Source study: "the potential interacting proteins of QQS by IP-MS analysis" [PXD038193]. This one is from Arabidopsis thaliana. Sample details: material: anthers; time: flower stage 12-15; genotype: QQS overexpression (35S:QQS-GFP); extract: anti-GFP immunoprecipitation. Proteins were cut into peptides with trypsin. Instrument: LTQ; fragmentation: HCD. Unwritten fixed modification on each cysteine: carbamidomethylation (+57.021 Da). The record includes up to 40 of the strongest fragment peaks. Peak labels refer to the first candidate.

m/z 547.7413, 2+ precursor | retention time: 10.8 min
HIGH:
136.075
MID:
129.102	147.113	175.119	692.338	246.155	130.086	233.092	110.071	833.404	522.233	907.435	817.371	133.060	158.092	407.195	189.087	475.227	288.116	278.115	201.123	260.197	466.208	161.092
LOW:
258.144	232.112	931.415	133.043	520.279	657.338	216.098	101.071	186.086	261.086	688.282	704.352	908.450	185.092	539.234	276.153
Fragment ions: imm. H (110.071) | y1-H2O (129.102) | y1-NH3 (130.086) | imm. C(cam) (133.043) | imm. Y (136.075) | y1 (147.113) | y2-H2O (258.144) | b2-NH3 (261.086) | y2 (276.153) | b2 (278.115) | y3 (407.195) | y7^2 (466.208) | y4 (520.279) | precursor-NH3^2 (539.234) | y5 (657.338) | b5 (688.282) | y6 (817.371) | y7 (931.415)
Proposed peptide: YNCHLMEK (prob. 0.99)
PTMs: only the fixed ones; Chemical formula: C46H71N13O14S2; Explained intensity: 53%; Cleavages seen: 7 of 7; Precursor neutral mass: 1093.468 Da; Residues whose order the peaks leave open: none